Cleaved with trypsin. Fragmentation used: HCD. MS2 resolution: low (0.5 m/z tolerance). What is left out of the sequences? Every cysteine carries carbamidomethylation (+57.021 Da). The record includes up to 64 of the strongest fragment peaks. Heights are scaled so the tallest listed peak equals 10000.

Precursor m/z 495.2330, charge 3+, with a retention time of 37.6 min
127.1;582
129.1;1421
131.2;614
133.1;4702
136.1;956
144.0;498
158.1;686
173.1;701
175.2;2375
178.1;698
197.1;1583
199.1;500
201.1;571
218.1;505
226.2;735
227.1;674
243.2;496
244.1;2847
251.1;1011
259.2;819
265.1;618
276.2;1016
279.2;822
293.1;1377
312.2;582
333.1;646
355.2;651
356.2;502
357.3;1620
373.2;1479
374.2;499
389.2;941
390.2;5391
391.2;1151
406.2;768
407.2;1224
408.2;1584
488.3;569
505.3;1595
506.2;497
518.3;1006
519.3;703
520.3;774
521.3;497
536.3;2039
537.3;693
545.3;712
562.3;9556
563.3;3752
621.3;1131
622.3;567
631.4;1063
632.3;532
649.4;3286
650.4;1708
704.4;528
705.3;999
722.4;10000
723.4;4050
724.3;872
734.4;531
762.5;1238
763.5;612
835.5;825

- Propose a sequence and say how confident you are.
  * KDYELLCGDNTR, 0.99

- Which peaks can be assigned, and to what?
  {"175.2": "y1", "276.2": "y2", "390.2": "y3", "505.3": "y4", "562.3": "y5", "722.4": "y6", "835.5": "y7", "244.1": "b2", "407.2": "b3", "536.3": "b4", "649.4": "b5", "762.5": "b6", "259.2": "y2-NH3", "488.3": "y4-NH3", "545.3": "y5-NH3", "705.3": "y6-NH3", "226.2": "b2-H2O", "389.2": "b3-H2O", "518.3": "b4-H2O", "631.4": "b5-H2O", "136.1": "imm Y", "391.2": "y3+i", "506.2": "y4+i", "537.3": "b4+i", "563.3": "y5+i", "650.4": "b5+i", "723.4": "y6+i", "763.5": "b6+i"}